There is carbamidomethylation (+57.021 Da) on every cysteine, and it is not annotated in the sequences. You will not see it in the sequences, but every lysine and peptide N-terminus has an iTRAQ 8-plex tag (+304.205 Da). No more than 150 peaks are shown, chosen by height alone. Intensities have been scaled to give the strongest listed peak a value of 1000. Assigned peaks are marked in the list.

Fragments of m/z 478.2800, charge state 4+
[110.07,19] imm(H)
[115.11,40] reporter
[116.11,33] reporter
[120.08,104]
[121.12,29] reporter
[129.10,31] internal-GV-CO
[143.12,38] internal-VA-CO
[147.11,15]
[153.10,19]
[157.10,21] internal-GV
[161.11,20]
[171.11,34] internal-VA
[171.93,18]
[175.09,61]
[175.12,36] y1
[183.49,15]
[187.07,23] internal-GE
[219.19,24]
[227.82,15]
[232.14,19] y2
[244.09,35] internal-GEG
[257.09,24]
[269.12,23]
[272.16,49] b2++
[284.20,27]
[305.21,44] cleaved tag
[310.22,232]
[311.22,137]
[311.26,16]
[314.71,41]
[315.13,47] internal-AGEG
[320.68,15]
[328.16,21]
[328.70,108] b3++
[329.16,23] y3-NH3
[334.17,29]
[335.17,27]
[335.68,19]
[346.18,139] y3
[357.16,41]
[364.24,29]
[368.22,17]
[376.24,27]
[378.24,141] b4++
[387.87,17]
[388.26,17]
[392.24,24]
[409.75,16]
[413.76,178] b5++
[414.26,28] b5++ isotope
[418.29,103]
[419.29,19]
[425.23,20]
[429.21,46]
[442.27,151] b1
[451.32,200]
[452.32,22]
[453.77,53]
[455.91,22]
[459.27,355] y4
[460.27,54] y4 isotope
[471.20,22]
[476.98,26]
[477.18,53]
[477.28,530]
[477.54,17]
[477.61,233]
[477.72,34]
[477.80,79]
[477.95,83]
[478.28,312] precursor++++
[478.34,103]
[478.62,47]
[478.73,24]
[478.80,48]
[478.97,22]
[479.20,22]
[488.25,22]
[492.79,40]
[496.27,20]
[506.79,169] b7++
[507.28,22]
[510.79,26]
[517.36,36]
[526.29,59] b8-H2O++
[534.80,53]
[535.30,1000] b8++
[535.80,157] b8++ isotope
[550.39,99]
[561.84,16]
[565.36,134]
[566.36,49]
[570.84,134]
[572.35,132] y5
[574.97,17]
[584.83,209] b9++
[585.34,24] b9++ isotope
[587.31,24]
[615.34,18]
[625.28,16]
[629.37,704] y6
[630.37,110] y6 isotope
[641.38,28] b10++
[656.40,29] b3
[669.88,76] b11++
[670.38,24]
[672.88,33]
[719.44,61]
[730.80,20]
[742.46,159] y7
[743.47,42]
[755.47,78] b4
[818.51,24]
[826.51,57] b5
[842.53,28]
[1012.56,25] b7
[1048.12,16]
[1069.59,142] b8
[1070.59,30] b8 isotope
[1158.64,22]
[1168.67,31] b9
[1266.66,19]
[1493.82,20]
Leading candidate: HTIVAGEGVLGIINGR
Certainty: 0.99
Modified residues: only the fixed ones; Chemical formula: C77[13C]7H144N25[15N]O24; Calculated monoisotopic mass: 1909.1052 Da; Intensity explained: 57%; Precursor neutral mass: 1909.091 Da

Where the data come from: The sample originates from Phaeodactylum tricornutum. Conditions of this sample: material: cells. Digestion enzyme: trypsin. Spectra from LTQ Orbitrap Velos.